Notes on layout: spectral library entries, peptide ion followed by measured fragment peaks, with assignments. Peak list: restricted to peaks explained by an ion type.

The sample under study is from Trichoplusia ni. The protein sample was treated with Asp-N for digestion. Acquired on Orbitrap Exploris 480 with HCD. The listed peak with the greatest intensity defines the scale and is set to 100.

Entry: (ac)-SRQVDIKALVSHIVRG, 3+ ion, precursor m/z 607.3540
[
(334.697, 11) <y6(2+)>
(371.229, 16) <internal-ALVS>
(444.292, 15) <y4>
(461.760, 20) <b8-18(2+)>
(470.764, 30) <b8(2+)>
(476.291, 9) <y9(2+)>
(527.308, 11) <b9(2+)>
(540.338, 9) <y10(2+)>
(581.355, 19) <y5>
(628.305, 100) <b5>
(668.387, 73) <y6>
(741.393, 54) <b6>
(767.456, 53) <y7>
(869.487, 19) <b7>
(880.536, 30) <y8>
(951.573, 39) <y9>
]
Est. probability: 99%